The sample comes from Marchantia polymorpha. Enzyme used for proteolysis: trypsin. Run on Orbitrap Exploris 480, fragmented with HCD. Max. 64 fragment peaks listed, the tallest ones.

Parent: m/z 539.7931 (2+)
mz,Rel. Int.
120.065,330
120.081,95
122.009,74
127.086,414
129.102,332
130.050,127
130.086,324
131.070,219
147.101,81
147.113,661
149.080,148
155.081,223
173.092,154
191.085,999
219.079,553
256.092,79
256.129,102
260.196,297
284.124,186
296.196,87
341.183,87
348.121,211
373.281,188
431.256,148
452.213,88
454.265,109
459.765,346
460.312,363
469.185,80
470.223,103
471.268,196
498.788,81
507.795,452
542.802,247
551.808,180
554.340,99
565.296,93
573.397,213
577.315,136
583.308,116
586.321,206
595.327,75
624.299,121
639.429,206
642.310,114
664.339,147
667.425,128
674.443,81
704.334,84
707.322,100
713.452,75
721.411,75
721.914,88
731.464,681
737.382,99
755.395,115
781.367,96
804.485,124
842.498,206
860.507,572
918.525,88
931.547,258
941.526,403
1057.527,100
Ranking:
1) M(ox)AEGTLSLLK | very high
Chemical formula: C46H83N11O16S; Monoisotopic mass: 1077.5740 Da; Precursor error: -2.2 ppm; Cleavages seen: 9 of 9; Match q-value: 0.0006; Stretches of unproven order: none
Fragment assignments: y1-H2O 129.10, y1-NH3 130.09, y1 147.11, b2-CH4SO 155.08, a2 191.09, b2 219.08, y2 260.20, b3-CH4SO 284.12, b3 348.12, y3 373.28, y4 460.31, precursor-CH4SO^2 507.80, y5 573.40, b7-CH4SO 642.31, y6 674.44, y7-H2O 713.45, y7 731.46, b8-CH4SO 755.40, y8-H2O 842.50, y8 860.51, y9 931.55